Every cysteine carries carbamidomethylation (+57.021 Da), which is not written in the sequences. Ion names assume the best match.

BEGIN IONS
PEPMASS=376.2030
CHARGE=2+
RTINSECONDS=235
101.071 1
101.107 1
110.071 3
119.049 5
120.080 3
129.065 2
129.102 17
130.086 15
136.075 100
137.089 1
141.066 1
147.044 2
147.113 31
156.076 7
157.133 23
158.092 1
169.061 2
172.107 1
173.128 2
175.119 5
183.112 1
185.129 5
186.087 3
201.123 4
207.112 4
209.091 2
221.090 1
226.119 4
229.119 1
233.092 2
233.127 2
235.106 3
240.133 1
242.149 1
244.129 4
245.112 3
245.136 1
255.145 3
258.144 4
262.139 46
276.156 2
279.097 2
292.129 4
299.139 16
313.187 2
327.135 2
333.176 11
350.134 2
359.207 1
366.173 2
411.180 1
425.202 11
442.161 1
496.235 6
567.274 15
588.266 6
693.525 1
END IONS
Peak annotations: imm. K at 101.107, y1-H2O at 129.102, y1-NH3 at 130.086, imm. Y at 136.075, y1 at 147.113, a2 at 157.133, b2 at 185.129, internal-AY-CO at 207.112, internal-YG at 221.090, internal-AY at 235.106, y2-H2O at 258.144, y2 at 276.156, internal-AYG at 292.129, y3 at 333.176, internal-YGE at 350.134, y4 at 496.235, y5 at 567.274
Best candidate: ALAYGEK, probability 95%
Mods: none
Elemental formula: C34H54N8O11
Calculated mass: 750.3912 Da
Bond coverage: 5 of 6

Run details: Proteolysis: trypsin. Instrument for these spectra: Orbitrap Fusion Lumos.